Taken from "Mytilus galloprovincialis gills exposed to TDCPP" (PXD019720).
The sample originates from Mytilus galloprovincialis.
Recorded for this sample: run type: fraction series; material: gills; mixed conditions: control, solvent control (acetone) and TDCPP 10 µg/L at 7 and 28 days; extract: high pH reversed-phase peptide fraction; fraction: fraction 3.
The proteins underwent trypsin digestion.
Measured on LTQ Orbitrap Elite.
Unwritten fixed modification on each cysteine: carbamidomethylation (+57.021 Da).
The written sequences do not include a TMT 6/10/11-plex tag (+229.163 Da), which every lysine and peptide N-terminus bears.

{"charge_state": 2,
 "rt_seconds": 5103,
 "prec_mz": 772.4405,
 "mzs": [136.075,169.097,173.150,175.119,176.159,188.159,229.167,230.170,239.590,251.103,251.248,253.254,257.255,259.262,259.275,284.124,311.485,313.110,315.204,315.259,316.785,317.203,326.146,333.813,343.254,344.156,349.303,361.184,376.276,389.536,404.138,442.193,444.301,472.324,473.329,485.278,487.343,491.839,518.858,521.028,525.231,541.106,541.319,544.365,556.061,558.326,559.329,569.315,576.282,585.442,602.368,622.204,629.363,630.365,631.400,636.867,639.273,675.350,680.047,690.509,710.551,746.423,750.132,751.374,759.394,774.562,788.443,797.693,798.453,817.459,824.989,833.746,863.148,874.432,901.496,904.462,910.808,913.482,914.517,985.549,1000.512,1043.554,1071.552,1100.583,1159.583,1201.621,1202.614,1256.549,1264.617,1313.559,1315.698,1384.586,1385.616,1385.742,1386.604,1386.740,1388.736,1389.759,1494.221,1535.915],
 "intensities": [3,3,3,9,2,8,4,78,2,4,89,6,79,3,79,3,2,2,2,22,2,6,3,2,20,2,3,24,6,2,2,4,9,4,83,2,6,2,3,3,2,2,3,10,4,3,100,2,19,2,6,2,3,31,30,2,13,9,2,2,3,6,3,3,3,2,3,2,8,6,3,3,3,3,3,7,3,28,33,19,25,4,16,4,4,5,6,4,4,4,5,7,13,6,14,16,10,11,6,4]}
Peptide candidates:
#1 ITDAPADSAPK: 0.99
Modified residues: only the fixed ones
Formula: C62[13C]8H116N14[15N]2O22
Calculated mass: 1542.8659 Da
Precursor mass error: +0.3 ppm
Cleavages seen: 10 of 10
Protein match: Dihydrolipoyllysine-residue succinyltransferase component of 2-oxoglutarate dehydrogenase complex, mitochondrial (MGAL_10B054022, A0A8B6D685)
Residues: 158-168
Species: Mytilus galloprovincialis
Residues the ladder does not order: none
Peak identities:
169.097  internal AP
230.170  whole tag
284.124  internal DAP
315.259  a1
343.254  b1
376.276  y1
442.193  internal PADSA
444.301  b2
473.329  y2
541.319  b3-H2O
544.365  y3
559.329  b3
602.368  a4
630.365  b4
631.400  y4
746.423  y5
798.453  b6
817.459  y6
913.482  b7
914.517  y7
985.549  y8
1000.512  b8
1043.554  a9
1071.552  b9
1100.583  y9
1201.621  y10
1202.614  y10 iso1